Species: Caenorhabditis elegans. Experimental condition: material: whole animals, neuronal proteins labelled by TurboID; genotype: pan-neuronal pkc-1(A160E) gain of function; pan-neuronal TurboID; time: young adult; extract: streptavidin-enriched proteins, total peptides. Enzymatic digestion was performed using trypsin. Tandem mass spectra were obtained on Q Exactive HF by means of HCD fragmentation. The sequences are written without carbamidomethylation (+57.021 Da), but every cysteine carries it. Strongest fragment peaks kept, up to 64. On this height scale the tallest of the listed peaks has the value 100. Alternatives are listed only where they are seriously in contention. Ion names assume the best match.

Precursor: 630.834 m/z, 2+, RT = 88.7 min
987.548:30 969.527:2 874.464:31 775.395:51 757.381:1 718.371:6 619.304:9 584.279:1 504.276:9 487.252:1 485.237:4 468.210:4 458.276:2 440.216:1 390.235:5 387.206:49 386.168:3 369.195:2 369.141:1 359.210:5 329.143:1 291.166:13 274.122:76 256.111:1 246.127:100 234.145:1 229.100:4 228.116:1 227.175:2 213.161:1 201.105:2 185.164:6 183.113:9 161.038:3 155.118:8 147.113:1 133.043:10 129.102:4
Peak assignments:
129.102 → y1-H2O
133.043 → a1
147.113 → y1
185.164 → int LV-CO
213.161 → int LV
227.175 → int LL
234.145 → y2
246.127 → a2
256.111 → b2-H2O
274.122 → b2
291.166 → y3
329.143 → int VDN
359.210 → a3
369.195 → b3-H2O
386.168 → int GVDN
387.206 → b3
390.235 → y4
487.252 → y5-NH3
504.276 → y5
619.304 → y6
718.371 → y7
775.395 → y8
874.464 → y9
969.527 → y10-H2O
987.548 → y10
Proposed sequence: CLLVGVDNVGSK (very high, 99%)
Modified residues: only the fixed ones; Explained intensity: 91%; Bond coverage: 10 of 11; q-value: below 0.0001; Precursor neutral mass: 1259.653 Da; Order not shown by the fragments: C1-L2